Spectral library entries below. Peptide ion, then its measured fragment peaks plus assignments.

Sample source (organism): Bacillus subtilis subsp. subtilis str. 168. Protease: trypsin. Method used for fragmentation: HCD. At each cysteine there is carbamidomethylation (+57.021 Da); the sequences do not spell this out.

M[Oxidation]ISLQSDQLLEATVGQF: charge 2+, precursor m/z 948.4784
[152.034,8]
[166.087,23] <y1>
[169.061,43]
[169.133,8]
[173.129,21] <int. IS-CO>
[183.076,20]
[186.088,100] <int. GQ>
[201.124,21] <int. IS>
[231.113,18]
[233.132,61] <a2>
[243.134,29] <int. LE>
[254.149,7]
[261.127,42] <b2>
[266.114,26]
[276.134,48] <y2-H2O>
[277.118,60] <y2-NH3>
[284.124,21]
[285.155,21] <int. VGQ>
[294.144,19] <y2>
[330.147,20] <b3-H2O>
[334.139,22] <y3-NH3>
[348.159,24] <b3>
[351.167,26] <y3>
[442.159,7]
[443.227,15] <b4-H2O>
[450.232,8] <y4>
[557.299,7]
[572.270,7] <b5-NH3>
[589.300,23] <b5>
[754.369,8]
[772.383,8]
[773.361,9] <b7-H2O>
[791.357,16] <b7>
[902.408,7] <b8-NH3>
[919.428,34] <b8>
[1014.487,22] <b9-H2O>
[1032.503,62] <b9>
[1033.486,23]
[1145.576,9] <b10>
[1146.597,9]
Confidence: 99%